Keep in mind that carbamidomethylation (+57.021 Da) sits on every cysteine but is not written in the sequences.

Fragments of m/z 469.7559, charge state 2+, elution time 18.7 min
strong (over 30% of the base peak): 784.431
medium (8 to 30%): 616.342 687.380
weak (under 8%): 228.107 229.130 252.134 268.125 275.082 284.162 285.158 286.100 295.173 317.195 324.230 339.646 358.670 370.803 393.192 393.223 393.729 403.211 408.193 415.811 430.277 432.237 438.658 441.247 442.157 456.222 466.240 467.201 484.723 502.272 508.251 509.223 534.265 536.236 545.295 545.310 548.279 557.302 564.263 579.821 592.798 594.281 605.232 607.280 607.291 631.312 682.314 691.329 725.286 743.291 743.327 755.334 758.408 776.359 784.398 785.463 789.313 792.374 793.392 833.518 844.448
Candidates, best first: {"GPPAADLAAR": "99%"}
Monoisotopic mass: 937.4981 Da
Precursor mass error: -0.9 ppm
Bonds covered: 7 of 9
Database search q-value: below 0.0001
Fragment annotation: y8 (784.43), y7 (687.38), y6 (616.34), y4 (430.28), y5 (545.31), y9++ (441.25), y9-H2O++ (432.24), y3 (317.20), b3 (252.13), y2-NH3 (229.13)

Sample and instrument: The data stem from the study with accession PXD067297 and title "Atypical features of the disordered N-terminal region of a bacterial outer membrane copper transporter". Organism of origin: Caulobacter vibrioides NA1000. Experimental condition: strain: NA1000; medium: PYE. The digestion used trypsin. The experiment used timsTOF Pro as its mass spectrometer.